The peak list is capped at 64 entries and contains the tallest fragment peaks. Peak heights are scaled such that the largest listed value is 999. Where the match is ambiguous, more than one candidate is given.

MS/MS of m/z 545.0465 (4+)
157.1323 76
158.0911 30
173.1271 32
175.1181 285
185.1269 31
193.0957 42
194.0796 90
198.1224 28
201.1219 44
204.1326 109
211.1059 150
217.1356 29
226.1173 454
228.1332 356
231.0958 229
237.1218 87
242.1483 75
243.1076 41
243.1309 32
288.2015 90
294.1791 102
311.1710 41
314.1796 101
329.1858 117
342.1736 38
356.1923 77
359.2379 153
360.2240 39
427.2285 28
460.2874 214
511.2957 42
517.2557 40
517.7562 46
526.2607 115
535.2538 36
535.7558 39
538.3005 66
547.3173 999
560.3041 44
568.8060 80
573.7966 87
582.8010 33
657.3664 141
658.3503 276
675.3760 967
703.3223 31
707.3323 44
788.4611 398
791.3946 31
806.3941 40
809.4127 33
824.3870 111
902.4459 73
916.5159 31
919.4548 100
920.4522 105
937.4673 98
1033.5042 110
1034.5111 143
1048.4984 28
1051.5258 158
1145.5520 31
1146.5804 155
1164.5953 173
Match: VQQAELHTGSLPQIQSTALR, probability 0.99
PTMs: none | Elemental formula: C93H157N29O31 | Theoretical neutral mass: 2176.1600 Da | Protein match: Acetyl-CoA carboxylase 1 (Acaca, Q5SWU9) | Protein positions: 825-844 | Species: Mus musculus | Observed mass: 2176.157 Da | Residues the ladder does not order: V1-Q2, E5-S10
Peak labels: int(AL-CO) = 157.13, y1-NH3 = 158.09, int(SL-CO) = 173.13, y1 = 175.12, int(AL) = 185.13, int(PQ-CO) = 198.12, int(SL) = 201.12, b2-NH3 = 211.11, int(PQ) = 226.12, b2 = 228.13, int(QI) = 242.15, int(EL) = 243.13, y2 = 288.20, y6-H2O++ = 329.19, b3 = 356.19, y3 = 359.24, b4 = 427.23, y4 = 460.29, b10-H2O++ = 517.26, b10-H2O++ isotope = 517.76, b10++ = 526.26, y5 = 547.32, b11-H2O++ = 573.80, b11++ = 582.80, y6-H2O = 657.37, y6-NH3 = 658.35, y6 = 675.38, y7 = 788.46, y8 = 916.52, b10-H2O = 1033.50, b11-H2O = 1146.58, b11 = 1164.60

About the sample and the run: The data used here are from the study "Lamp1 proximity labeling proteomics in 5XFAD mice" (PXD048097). The sample analysed here came from Mus musculus. Protein cleavage by trypsin. Which instrument and fragmentation? Q Exactive and HCD.